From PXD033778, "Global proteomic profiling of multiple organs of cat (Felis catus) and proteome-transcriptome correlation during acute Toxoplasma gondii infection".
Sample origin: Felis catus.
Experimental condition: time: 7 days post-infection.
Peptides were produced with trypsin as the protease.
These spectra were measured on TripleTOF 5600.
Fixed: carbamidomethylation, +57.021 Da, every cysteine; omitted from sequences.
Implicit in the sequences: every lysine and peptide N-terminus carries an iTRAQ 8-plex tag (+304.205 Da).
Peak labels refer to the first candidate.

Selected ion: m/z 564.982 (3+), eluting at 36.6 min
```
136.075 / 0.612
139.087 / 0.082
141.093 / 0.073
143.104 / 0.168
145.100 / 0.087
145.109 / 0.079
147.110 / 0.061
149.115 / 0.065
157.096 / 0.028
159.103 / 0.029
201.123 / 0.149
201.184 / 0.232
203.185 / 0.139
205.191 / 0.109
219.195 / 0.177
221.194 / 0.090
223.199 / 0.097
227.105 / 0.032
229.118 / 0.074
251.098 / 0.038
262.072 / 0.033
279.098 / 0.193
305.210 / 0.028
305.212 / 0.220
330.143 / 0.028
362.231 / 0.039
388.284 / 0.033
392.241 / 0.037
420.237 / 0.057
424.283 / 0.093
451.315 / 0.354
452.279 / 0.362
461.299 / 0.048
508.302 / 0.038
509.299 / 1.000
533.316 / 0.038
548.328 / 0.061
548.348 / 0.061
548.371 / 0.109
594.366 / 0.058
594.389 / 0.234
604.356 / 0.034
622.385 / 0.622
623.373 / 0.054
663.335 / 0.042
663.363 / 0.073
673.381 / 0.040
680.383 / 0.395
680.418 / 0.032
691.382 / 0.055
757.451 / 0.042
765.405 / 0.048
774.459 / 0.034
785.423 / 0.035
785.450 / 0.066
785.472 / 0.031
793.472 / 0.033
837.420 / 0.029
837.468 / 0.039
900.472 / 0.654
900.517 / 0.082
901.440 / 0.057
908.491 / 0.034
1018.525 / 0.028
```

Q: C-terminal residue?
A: Lysine (K).

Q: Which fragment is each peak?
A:
509.30  b2
900.47  b5
622.39  b3
136.08  imm. Y
680.38  y3
452.28  b1
451.32  y1
594.39  a3
305.21  tag ion
279.10  int YD
201.12  int DI-CO
424.28  a1
229.12  int DI
663.36  y3-NH3
785.45  b4
548.33  y2-NH3
757.45  a4
908.49  y5
793.47  y4

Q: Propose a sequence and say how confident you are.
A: FGIYDIDNK
Assignment confidence: 99%

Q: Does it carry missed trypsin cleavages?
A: Zero.

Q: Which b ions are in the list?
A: b1, b2, b3, b4 and b5.